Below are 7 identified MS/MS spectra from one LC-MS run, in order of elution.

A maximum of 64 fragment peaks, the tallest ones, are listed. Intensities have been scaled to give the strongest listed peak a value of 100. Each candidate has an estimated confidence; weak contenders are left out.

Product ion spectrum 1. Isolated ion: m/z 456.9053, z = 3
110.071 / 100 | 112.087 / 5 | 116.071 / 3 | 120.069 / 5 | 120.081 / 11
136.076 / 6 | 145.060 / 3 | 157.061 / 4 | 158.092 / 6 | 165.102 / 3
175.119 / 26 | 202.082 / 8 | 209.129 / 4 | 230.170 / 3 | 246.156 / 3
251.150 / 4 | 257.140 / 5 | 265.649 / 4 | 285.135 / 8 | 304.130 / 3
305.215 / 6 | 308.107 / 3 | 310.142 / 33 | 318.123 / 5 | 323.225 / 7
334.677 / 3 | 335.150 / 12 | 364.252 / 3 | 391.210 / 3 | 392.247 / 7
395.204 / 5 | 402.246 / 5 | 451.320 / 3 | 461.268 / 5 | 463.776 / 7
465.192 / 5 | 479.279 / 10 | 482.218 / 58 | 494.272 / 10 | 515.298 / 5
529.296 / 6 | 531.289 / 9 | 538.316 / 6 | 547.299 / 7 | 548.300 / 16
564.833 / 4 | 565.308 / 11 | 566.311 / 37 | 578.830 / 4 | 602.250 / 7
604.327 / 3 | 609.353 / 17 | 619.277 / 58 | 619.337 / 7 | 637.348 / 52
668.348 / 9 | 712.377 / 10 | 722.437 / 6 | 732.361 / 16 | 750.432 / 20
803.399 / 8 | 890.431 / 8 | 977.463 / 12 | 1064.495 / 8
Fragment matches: {"y1": 175.12, "y2": 335.15, "y3": 482.22, "y4": 619.28, "y4(2+)": 310.14, "y5": 732.36, "y6": 803.40, "y7": 890.43, "y8": 977.46, "b1": 392.25, "b2": 479.28, "b3": 566.31, "b4": 637.35, "b5": 750.43, "y1-17": 158.09, "y2-17": 318.12, "y3-17": 465.19, "y4-17": 602.25, "b2-18": 461.27, "b3-18": 548.30, "b4-18": 619.34, "a1": 364.25, "a3": 538.32, "a4": 609.35, "a5": 722.44, "internal LH": 251.15, "internal HF-28": 257.14, "internal HF": 285.14, "internal FC[Carbamidomethyl]": 308.11, "Imm-H": 110.07, "Imm-R-17": 112.09, "Imm-F": 120.08, "cleaved tag": 305.22}
Putative peptide: [TMTpro]-SSSALHFC[Carbamidomethyl]R (high)

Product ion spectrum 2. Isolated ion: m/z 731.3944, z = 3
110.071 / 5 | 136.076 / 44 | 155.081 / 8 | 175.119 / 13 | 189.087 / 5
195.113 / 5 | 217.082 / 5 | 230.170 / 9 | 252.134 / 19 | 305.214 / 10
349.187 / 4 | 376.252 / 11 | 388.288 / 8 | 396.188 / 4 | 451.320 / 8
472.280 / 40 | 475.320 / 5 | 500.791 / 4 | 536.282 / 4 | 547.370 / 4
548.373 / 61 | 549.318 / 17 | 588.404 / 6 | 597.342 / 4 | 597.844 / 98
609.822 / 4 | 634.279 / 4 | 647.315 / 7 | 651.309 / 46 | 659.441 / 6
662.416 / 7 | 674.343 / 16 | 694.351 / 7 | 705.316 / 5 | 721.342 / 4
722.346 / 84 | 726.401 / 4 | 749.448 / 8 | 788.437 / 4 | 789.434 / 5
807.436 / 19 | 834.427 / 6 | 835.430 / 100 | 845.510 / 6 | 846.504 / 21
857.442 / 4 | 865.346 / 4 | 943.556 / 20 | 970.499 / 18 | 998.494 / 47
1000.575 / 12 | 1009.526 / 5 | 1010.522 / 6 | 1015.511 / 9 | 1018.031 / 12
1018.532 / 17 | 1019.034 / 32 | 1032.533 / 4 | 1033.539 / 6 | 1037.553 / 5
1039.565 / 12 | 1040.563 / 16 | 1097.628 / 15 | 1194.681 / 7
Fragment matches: {"y1": 451.32, "y2": 548.37, "y3": 662.42, "y4": 749.45, "y5": 846.50, "y6": 943.56, "y6(2+)": 472.28, "y7": 1000.58, "y7(2+)": 500.79, "y8": 1097.63, "y8(2+)": 549.32, "y9": 1194.68, "y9(2+)": 597.84, "b1": 376.25, "b2": 536.28, "b3": 651.31, "b4": 722.35, "b5": 835.43, "b6": 998.49, "a4": 694.35, "a5": 807.44, "a6": 970.50, "internal PG": 155.08, "internal PP": 195.11, "internal PPG": 252.13, "internal PPGP": 349.19, "internal PPSN": 396.19, "Imm-Y": 136.08, "cleaved tag": 305.21}
Putative peptide: [TMTpro]-AC[Carbamidomethyl]DALYPPGPPSNPK[TMTpro] (high)

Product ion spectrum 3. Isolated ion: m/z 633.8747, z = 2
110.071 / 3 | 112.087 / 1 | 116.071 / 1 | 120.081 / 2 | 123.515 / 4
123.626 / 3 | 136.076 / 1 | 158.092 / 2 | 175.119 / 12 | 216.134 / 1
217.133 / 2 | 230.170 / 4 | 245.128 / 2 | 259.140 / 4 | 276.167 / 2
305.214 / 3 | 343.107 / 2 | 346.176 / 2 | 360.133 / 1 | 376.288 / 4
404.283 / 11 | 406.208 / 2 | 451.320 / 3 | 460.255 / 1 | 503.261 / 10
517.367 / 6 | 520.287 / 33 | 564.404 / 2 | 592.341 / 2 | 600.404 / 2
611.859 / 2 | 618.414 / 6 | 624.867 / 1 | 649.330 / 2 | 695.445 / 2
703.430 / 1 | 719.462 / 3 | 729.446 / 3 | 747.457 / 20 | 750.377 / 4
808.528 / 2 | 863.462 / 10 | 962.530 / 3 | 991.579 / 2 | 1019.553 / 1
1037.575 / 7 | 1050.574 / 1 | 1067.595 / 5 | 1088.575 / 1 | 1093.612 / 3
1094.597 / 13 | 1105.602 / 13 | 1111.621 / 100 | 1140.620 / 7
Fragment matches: {"y1": 175.12, "y2": 276.17, "y4": 520.29, "y5": 649.33, "y6": 750.38, "y7": 863.46, "b1": 404.28, "b2": 517.37, "b3": 618.41, "b4": 747.46, "b6": 991.58, "y1-17": 158.09, "y2-17": 259.14, "y3-17": 406.21, "y4-17": 503.26, "b3-18": 600.40, "b4-18": 729.45, "a1": 376.29, "a4": 719.46, "p-18(2+)": 624.87, "internal PFT": 346.18, "Imm-R-17": 112.09, "Imm-F": 120.08, "cleaved tag": 305.21}
Putative peptide: [TMTpro]-VITEPFTR (high)

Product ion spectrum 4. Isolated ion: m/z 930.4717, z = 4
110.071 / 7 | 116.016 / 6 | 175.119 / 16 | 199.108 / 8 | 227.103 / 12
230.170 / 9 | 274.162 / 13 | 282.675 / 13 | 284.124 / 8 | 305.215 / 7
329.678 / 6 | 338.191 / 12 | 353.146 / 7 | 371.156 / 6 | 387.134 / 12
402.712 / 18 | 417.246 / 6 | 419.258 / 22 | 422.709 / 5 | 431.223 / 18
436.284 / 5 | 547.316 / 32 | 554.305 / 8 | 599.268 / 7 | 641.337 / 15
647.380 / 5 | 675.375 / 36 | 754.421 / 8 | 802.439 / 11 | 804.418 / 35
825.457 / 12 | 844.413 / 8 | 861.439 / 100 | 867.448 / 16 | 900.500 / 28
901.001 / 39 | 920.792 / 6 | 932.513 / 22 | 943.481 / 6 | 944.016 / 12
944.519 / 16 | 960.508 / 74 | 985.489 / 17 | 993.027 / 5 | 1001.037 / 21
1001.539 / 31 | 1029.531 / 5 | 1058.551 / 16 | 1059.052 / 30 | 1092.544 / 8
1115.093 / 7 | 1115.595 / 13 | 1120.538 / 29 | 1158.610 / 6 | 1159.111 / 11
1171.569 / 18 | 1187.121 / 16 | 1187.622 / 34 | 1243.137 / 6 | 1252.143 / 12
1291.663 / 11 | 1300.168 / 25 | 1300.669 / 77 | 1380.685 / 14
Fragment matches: {"y1": 175.12, "y3": 417.25, "y4": 554.31, "y5": 641.34, "y6": 754.42, "y7": 825.46, "y8": 985.49, "y9": 1171.57, "y10(2+)": 802.44, "y12(2+)": 900.50, "y13(2+)": 944.02, "y14(2+)": 1001.04, "y15(2+)": 1058.55, "y16(2+)": 1115.09, "y17(2+)": 1158.61, "y18(2+)": 1187.12, "y20(2+)": 1300.17, "b1": 419.26, "b2": 547.32, "b3": 675.38, "b4": 804.42, "b5": 861.44, "b6": 960.51, "b7": 1120.54, "y19-17(2+)": 1243.14, "y20-17(2+)": 1291.66, "b5-17": 844.41, "b6-17": 943.48, "a3": 647.38, "a6": 932.51, "a7": 1092.54, "internal PE-28": 199.11, "internal PE": 227.10, "internal PEG": 284.12, "internal PEGS": 371.16, "internal C[Carbamidomethyl]PE": 387.13, "internal PEGSID": 599.27, "Imm-H": 110.07, "cleaved tag": 305.22, "y12(2+) isotope": 901.00, "y13(2+) isotope": 944.52, "y14(2+) isotope": 1001.54, "y15(2+) isotope": 1059.05, "y16(2+) isotope": 1115.60, "y17(2+) isotope": 1159.11, "y18(2+) isotope": 1187.62}
Putative peptide: [TMTpro]-NQQEGVC[Carbamidomethyl]PEGSIDNSPVK[TMTpro]WC[Carbamidomethyl]ALSHLER (high)

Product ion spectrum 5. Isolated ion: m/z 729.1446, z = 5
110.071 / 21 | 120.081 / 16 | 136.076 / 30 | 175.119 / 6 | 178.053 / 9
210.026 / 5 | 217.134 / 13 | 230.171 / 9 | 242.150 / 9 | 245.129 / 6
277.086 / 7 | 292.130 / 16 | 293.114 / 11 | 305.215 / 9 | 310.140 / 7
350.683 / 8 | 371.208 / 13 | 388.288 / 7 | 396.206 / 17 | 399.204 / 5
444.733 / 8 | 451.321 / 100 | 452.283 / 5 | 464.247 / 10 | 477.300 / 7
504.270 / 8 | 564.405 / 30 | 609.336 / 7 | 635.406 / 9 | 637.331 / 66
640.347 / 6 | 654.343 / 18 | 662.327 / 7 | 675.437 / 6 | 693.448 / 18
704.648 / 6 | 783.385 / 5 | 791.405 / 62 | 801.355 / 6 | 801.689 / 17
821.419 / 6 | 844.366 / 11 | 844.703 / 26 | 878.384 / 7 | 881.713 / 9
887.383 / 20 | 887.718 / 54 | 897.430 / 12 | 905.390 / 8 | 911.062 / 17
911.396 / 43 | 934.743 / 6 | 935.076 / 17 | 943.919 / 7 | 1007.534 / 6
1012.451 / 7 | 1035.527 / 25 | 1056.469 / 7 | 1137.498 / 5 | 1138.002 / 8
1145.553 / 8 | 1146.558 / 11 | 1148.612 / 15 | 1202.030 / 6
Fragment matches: {"y1": 451.32, "y2": 564.41, "y3": 693.45, "b1": 452.28, "b3": 654.34, "b4": 783.39, "b6": 897.43, "b13(2+)": 943.92, "b14(2+)": 1012.45, "b16(2+)": 1137.50, "b17(3+)": 801.36, "b18(3+)": 844.37, "b19(3+)": 887.38, "b20(3+)": 911.06, "b21(3+)": 934.74, "y3-18": 675.44, "Imm-H": 110.07, "Imm-F": 120.08, "Imm-Y": 136.08, "cleaved tag": 305.22, "b17(3+) isotope": 801.69, "b18(3+) isotope": 844.70, "b19(3+) isotope": 887.72, "b20(3+) isotope": 911.40, "b21(3+) isotope": 935.08, "b16(2+) isotope": 1138.00}
Putative peptide: [TMTpro]-FSDEGGYTC[Carbamidomethyl]FFRDHSYQEEAAM[Oxidation]ELK[TMTpro] (high)

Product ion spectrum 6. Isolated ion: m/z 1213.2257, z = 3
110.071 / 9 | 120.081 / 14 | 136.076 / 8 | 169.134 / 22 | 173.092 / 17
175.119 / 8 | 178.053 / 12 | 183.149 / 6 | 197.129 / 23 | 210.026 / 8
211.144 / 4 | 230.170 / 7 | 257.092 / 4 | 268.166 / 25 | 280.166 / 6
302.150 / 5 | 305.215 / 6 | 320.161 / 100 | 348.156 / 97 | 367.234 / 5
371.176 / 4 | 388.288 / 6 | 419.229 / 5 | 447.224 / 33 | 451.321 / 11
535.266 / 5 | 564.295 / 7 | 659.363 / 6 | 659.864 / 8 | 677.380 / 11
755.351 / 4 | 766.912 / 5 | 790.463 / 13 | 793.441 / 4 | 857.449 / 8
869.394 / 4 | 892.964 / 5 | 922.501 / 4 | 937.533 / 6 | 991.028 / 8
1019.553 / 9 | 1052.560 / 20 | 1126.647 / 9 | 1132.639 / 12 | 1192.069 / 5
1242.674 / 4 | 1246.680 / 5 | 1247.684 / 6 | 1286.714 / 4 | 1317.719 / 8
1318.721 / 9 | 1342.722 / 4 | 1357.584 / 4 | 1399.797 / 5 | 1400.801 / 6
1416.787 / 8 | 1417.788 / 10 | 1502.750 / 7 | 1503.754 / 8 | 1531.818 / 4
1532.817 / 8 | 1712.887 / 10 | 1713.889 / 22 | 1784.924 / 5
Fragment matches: {"y1": 175.12, "y5": 535.27, "y7": 755.35, "y8": 869.39, "b3": 564.30, "b4": 677.38, "b5": 790.46, "b6": 937.53, "b7": 1052.56, "b4-18": 659.36, "Imm-F": 120.08, "Imm-Y": 136.08, "cleaved tag": 305.22}
Putative peptide: [TMTpro]-SGDLIFDPVTAFDSGEYYC[Carbamidomethyl]QAQNGYGTAMR (fairly high)

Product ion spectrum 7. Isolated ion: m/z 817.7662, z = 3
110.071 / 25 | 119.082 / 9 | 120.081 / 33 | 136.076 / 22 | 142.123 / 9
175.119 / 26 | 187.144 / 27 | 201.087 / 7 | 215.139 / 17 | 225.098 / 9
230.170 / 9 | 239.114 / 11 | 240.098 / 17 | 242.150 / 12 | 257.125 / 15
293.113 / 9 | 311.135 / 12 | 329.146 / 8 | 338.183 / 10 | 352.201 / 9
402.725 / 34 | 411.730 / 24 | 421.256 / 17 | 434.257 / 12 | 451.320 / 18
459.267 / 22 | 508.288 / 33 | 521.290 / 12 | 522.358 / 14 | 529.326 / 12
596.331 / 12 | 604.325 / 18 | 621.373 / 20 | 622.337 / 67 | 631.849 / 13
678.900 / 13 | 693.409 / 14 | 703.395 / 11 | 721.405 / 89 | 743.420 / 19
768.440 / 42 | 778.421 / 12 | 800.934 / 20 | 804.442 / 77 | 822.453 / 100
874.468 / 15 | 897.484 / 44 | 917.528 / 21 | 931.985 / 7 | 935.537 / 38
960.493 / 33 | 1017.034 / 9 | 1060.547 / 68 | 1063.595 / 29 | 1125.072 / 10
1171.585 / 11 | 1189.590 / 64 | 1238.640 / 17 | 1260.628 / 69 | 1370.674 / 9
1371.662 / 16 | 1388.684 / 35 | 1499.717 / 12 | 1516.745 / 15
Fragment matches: {"y1": 175.12, "y3": 421.26, "y4": 508.29, "y5": 621.37, "y6": 768.44, "y7": 897.48, "y8": 1060.55, "y9": 1189.59, "y10": 1260.63, "y11": 1388.68, "y12": 1516.75, "b1": 434.26, "b2": 521.29, "b3": 622.34, "b4": 721.41, "b5": 822.45, "b6": 935.54, "b7": 1063.60, "y9-18": 1171.59, "y11-18": 1370.67, "y11-17": 1371.66, "y12-17": 1499.72, "b3-18": 604.33, "b4-18": 703.40, "b5-18": 804.44, "b6-18": 917.53, "a4": 693.41, "internal TL-28": 187.14, "internal AE": 201.09, "internal TL": 215.14, "internal LQ": 242.15, "internal QQ": 257.13, "internal EY": 293.11, "internal QAE-18": 311.14, "internal QAE": 329.15, "Imm-F": 120.08, "Imm-Y": 136.08}
Putative peptide: [TMTpro]-ESTVTLQQAEYEFLSFVR (high)

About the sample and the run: The study's record names Acyrthosiphon pisum and Mus musculus. The sample: material: tissue membrane protein fraction (pooled TMT mix of six tissues); tmt channels: kidney, heart, brain, liver, brown adipose tissue, white adipose tissue (2 replicates each), tissue mixture; extract: SDC-ACE enriched de-palmitoylated peptides; method: TMTpro labelling, high pH RP fractionation, Orbitrap Exploris 480, HCD; fraction: high pH fraction 05. Proteins were subjected to digestion with trypsin. Method used for fragmentation: HCD.